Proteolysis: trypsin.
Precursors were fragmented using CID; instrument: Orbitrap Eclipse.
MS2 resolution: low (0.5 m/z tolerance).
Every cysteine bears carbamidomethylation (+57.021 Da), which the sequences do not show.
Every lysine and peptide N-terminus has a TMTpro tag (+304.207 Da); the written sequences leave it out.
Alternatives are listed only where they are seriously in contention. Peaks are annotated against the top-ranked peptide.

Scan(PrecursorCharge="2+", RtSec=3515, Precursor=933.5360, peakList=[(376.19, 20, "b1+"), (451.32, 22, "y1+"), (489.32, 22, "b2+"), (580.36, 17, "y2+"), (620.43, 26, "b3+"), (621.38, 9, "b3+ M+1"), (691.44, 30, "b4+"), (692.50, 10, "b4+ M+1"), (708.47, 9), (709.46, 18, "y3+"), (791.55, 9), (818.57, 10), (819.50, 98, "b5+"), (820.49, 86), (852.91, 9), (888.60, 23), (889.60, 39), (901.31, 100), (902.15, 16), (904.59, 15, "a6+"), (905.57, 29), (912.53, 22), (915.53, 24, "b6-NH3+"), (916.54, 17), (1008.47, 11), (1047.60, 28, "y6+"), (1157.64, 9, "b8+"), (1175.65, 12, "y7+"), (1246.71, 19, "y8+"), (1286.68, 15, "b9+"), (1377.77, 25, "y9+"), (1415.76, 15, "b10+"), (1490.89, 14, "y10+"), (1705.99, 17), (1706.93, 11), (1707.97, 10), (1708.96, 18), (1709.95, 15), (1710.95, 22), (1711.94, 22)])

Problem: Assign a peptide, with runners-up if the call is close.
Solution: AIMAQLPQEEK (prob. 0.99)

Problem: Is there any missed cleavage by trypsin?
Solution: There are none.

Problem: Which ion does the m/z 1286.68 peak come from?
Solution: Ion: b9+. m/z: 1286.68. Corresponds to the first 9 residues (AIMAQLPQE), charge 1+.

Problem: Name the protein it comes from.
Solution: Catenin alpha-2 (CTNNA2, P26232), residues 670 to 680.

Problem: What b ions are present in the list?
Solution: b1, b2, b3, b4, b5, b8, b9 and b10.